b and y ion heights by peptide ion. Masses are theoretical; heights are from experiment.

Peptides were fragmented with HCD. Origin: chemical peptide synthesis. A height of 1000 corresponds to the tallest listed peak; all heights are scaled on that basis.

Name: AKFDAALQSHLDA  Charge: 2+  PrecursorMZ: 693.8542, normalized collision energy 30
200.139=960 = b2 / 205.082=60 = y2 / 318.166=80 = y3 / 347.208=360 = b3 / 455.225=360 = y4
462.235=280 = b4 / 463.241=80 = y9++ / 533.272=180 = b5 / 535.275=400 = b10++ / 542.257=380 = y5
591.817=200 = b11++ / 604.309=240 = b6 / 649.330=460 = b12++ / 658.336=340 = y12++ / 670.315=320 = y6
717.393=140 = b7 / 783.400=380 = y7 / 845.452=100 = b8 / 854.437=400 = y8 / 925.474=400 = y9
932.484=140 = b9 / 1040.501=580 = y10 / 1069.542=120 = b10 / 1187.569=1000 = y11

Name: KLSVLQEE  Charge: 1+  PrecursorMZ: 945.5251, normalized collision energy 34
148.060=300 = y1 / 242.186=490 = b2 / 277.103=150 = y2 / 329.218=480 = b3 / 405.162=350 = y3
518.246=260 = y4 / 541.371=1000 = b5 / 617.314=80 = y5 / 669.429=490 = b6 / 704.346=50 = y6
798.472=440 = b7 / 817.430=50 = y7

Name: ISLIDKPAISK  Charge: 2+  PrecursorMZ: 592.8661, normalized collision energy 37
147.113=150 = y1 / 201.123=560 = b2 / 234.145=350 = y2 / 314.207=120 = b3 / 322.211=20 = y6++
347.229=110 = y3 / 379.724=30 = y7++ / 418.266=50 = y4 / 427.292=10 = b4 / 436.266=130 = y8++
492.808=100 = y9++ / 515.319=1000 = y5 / 536.324=150 = y10++ / 542.318=20 = b5 / 643.414=370 = y6
670.413=10 = b6 / 758.441=550 = y7 / 838.503=90 = b8 / 871.525=380 = y8 / 984.609=100 = y9
1071.641=130 = y10

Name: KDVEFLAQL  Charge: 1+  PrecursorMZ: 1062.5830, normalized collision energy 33
132.102=70 = y1 / 244.129=720 = b2 / 260.160=150 = y2 / 331.198=130 = y3 / 343.198=430 = b3
472.240=580 = b4 / 619.309=870 = b5 / 732.393=1000 = b6 / 803.430=880 = b7 / 931.488=420 = b8

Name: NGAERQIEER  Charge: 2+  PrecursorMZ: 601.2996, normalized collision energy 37
172.072=227 = b2 / 175.119=864 = y1 / 243.109=136 = b3 / 304.162=1000 = y2 / 415.728=273 = y6++
433.204=182 = y3 / 528.253=136 = b5 / 546.288=182 = y4 / 656.311=136 = b6 / 674.347=227 = y5
769.395=91 = b7 / 898.438=545 = b8 / 1027.480=227 = b9

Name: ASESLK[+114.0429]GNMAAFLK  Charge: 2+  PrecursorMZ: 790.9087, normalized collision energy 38
147.113=500 = y1 / 159.076=220 = b2 / 260.197=430 = y2 / 288.119=100 = b3 / 375.151=210 = b4
407.265=340 = y3 / 478.302=310 = y4 / 488.235=50 = b5 / 549.340=180 = y5 / 680.380=150 = y6
730.373=70 = b6 / 794.423=120 = y7 / 851.444=1000 = y8 / 1093.582=390 = y9 / 1103.515=50 = b10
1206.666=100 = y10 / 1293.698=90 = y11

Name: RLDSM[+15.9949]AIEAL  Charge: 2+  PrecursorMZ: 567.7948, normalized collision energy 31
132.102=360 = y1 / 203.139=280 = y2 / 310.147=140 = b5++ / 332.182=30 = y3 / 345.666=200 = b6++
385.219=60 = b3 / 402.208=90 = b7++ / 466.729=40 = b8++ / 472.251=30 = b4 / 502.247=10 = b9++
619.287=280 = b5 / 663.338=20 = y6 / 690.324=1000 = b6 / 803.408=430 = b7 / 932.451=650 = b8
1003.488=190 = b9

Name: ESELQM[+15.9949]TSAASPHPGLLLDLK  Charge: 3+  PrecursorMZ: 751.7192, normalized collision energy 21
260.197=222 = y2 / 346.124=167 = b3 / 459.209=111 = b4 / 503.308=56 = y9++ / 551.835=167 = y10++
587.267=111 = b5 / 595.351=444 = y11++ / 630.869=222 = y12++ / 666.388=222 = y13++ / 709.904=500 = y14++
760.428=778 = y15++ / 833.945=1000 = y16++ / 868.550=111 = y8 / 897.975=722 = y17++ / 954.517=278 = y18++
997.480=111 = b19++ / 1019.038=56 = y19++